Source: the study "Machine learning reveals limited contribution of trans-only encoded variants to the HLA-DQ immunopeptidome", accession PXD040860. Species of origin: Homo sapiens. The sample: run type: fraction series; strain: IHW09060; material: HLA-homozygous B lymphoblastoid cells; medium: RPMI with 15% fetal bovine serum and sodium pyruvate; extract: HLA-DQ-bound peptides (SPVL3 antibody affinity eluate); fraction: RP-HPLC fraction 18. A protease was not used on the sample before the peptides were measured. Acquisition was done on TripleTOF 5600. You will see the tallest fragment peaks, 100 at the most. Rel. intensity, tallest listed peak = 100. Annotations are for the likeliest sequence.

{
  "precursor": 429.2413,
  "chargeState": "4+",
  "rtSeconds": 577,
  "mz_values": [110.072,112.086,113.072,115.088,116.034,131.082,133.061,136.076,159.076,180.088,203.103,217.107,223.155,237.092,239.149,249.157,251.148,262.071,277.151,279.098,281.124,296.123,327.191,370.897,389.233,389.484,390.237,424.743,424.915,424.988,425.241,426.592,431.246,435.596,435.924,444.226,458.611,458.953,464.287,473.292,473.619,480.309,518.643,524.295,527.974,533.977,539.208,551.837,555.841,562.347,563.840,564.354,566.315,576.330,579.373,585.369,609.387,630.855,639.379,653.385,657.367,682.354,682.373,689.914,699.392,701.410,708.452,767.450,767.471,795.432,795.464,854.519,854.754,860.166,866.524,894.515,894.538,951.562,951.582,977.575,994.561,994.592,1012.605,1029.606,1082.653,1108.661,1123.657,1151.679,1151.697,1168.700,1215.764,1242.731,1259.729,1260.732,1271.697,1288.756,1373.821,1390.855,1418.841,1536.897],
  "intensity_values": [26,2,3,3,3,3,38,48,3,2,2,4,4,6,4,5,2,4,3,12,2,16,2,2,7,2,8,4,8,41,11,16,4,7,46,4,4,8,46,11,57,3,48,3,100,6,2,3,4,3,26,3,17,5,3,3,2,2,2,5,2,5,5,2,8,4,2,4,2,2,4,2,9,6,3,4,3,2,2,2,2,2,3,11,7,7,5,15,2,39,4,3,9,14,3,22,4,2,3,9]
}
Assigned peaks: y6++ = 296.123, b6 = 701.410, b10 = 1123.657, b10++ = 562.347, b11 = 1260.732, b11++ = 630.855, b8-NH3 = 894.515, b11-H2O = 1242.731, p-H2O++++ = 424.743, p-NH3++++ = 424.988, immonium H = 110.072, immonium R-NH3 = 112.086, p-NH3++++ 13C = 425.241
Proposed peptide: KRKNSSPLLVHSSSSS, 50%
Precursor neutral mass: 1712.936 Da